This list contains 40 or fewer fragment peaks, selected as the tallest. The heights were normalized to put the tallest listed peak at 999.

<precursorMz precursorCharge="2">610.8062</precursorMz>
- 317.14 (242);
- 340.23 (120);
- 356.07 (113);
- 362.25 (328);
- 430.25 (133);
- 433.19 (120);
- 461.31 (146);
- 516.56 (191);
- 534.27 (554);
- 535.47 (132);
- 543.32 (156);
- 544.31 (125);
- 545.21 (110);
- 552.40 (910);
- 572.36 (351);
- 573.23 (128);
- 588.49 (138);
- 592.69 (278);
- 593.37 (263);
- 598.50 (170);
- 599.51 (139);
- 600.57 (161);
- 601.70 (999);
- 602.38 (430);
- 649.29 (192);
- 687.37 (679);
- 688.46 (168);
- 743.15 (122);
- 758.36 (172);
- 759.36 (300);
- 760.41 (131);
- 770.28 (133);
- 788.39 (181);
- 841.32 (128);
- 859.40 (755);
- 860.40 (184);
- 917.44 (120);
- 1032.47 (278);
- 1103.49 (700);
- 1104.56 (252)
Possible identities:
- TIFPLDTEDAV 99%
PTMs: none
Monoisotopic mass: 1219.5972 Da
Precursor error: +0.5 ppm
Explained intensity: 56%
From protein: Beta-galactosidase (GLB1, P16278)
Residues: 510-520
Organism: Homo sapiens
Neutral mass: 1219.598 Da
Specificity: one end was not made by the enzyme
Order not shown by the fragments: T1-F3, P4-L5
What each peak is: 433.19 -> y4; 534.27 -> y5; 649.29 -> y6; 859.40 -> y8; 362.25 -> b3; 572.36 -> b5; 687.37 -> b6; 788.39 -> b7; 917.44 -> b8; 1032.47 -> b9; 1103.49 -> b10; 601.70 -> precursor-H2O²⁺; 535.47 -> y5+i; 573.23 -> b5+i; 688.46 -> b6+i; 860.40 -> y8+i; 1104.56 -> b10+i

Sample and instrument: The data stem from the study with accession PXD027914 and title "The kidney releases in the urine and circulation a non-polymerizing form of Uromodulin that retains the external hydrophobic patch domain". Taxonomy: Homo sapiens. Experimental condition: method: Orbitrap Fusion Lumos, chymotrypsin digest, CID. Peptides were produced with chymotrypsin as the protease. The fragmentation method was CID. Fragment masses are of low resolution, good to about 0.5 m/z.